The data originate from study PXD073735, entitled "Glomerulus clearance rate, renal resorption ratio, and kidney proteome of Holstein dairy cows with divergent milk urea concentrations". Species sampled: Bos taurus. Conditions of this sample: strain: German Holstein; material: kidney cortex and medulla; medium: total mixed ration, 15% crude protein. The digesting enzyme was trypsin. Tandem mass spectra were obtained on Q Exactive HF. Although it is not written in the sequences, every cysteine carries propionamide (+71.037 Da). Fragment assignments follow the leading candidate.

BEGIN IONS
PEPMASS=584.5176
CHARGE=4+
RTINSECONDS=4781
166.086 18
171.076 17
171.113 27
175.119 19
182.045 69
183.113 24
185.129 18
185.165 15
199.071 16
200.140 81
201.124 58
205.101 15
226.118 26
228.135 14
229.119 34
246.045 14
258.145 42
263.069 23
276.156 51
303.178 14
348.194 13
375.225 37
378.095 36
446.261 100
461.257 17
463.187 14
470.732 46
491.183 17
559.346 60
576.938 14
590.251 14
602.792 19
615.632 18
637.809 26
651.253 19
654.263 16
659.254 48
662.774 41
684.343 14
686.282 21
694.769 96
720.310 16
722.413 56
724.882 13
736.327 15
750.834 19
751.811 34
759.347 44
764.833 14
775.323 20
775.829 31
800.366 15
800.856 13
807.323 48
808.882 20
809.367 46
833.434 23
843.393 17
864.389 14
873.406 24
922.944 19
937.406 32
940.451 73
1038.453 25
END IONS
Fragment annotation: y2 +EK (276.156), y3 +V (375.225), y4 +A (446.261), y5 +L (559.346), y6 +Y (722.413), y13^2 (759.347), y14^2 +V (808.882), y15^2 +E (873.406), y16^2 +V (922.944), b2 +DM[+15.9949] (263.069), b3 +D (378.095), b4 +L (491.183), b5 +V (590.251), y2-18 (258.145), y7-17 (833.434), y13-17^2 (750.834), y14-17^2 (800.366), b2-64 (199.071), a4 (463.187), int YLA (348.194)
Assignment: DM[+15.9949]DLVEVNEAFAPQYLAVEK and a calcium ion in place of two protons (+37.947 Da), position not fixed by the fragments [90%]
Protein: 3-ketoacyl-CoA thiolase, mitochondrial (ACAA2, Q3T0R7)
Protein's organism: Bos taurus
Measured neutral mass: 2334.041 Da